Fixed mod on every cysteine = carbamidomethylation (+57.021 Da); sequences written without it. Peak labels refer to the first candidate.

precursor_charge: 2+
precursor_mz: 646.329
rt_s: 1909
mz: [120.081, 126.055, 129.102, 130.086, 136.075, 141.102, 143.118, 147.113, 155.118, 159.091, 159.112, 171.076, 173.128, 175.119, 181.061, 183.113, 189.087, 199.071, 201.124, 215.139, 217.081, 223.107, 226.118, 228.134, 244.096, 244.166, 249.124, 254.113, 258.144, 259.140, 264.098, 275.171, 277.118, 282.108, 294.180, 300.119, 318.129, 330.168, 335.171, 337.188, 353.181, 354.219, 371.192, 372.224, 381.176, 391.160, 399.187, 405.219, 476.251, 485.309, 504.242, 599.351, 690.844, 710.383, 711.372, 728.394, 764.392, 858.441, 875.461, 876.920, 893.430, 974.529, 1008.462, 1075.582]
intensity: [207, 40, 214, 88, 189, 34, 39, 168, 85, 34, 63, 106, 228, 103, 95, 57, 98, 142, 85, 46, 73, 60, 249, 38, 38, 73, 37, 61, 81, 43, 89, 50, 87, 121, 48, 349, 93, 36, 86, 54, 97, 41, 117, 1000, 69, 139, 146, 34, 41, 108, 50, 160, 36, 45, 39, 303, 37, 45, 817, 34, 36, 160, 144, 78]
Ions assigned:
| m/z | ion |
|---|---|
| 147.113 | y1 |
| 275.171 | y2 |
| 372.224 | y3 |
| 485.309 | y4 |
| 599.351 | y5 |
| 728.394 | y6 |
| 875.461 | y7 |
| 974.529 | y8 |
| 1075.582 | y9 |
| 217.081 | b2 |
| 318.129 | b3 |
| 129.102 | y1-18 |
| 130.086 | y1-17 |
| 258.144 | y2-17 |
| 710.383 | y6-18 |
| 711.372 | y6-17 |
| 858.441 | y7-17 |
| 199.071 | b2-18 |
| 300.119 | b3-18 |
| 399.187 | b4-18 |
| 189.087 | a2 |
| 173.128 | int TV-28 |
| 183.113 | int TV-18 |
| 201.124 | int TV |
| 226.118 | int PQ |
| 228.134 | int NL |
| 249.124 | int FE-28 |
| 277.118 | int FE |
| 391.160 | int FEN |
| 504.242 | int FENL |
| 120.081 | imm F |
Peptide call: ESTVFENLPQK, 99%
Modified residues: none
Elemental formula: C57H90N14O20
Monoisotopic mass: 1290.6456 Da
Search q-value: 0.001
Residues whose order the peaks leave open: E1-S2

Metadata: The protease used was trypsin. Acquisition: HCD on Q Exactive HF.